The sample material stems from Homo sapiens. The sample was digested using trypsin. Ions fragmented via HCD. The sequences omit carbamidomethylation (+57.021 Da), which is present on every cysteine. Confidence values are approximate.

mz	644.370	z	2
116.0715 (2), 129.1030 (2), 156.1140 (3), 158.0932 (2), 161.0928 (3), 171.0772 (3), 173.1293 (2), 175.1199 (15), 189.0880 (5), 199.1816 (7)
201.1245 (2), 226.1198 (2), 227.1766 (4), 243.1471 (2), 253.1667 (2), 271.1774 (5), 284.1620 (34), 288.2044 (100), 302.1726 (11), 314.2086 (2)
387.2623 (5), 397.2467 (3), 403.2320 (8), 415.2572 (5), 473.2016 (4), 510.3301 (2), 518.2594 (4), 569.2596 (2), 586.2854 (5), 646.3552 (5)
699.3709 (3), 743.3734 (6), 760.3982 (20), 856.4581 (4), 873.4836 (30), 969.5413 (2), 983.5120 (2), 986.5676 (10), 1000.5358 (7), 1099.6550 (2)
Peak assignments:
158.0932  y1-NH3
161.0928  a2
171.0772  b2-H2O
173.1293  int. SL-CO
175.1199  y1
189.0880  b2
199.1816  int. LI-CO
201.1245  int. SL
227.1766  int. LI
243.1471  int. NK
271.1774  y2-NH3
284.1620  b3-H2O
288.2044  y2
302.1726  b3
314.2086  int. SLI
387.2623  a4
397.2467  b4-H2O
403.2320  y3
415.2572  b4
473.2016  int. NKDD
510.3301  b5-H2O
518.2594  y4
646.3552  y5
743.3734  y6-NH3
760.3982  y6
856.4581  y7-NH3
873.4836  y7
969.5413  y8-NH3
983.5120  b9-NH3
986.5676  y8
1000.5358  b9
1099.6550  y9
Ranked matches:
- TSLILNKDDIR (0.99)
Mods: none; Explained intensity: 94%; Backbone bonds with an ion: 9 of 10; Residues the ladder does not order: T1-S2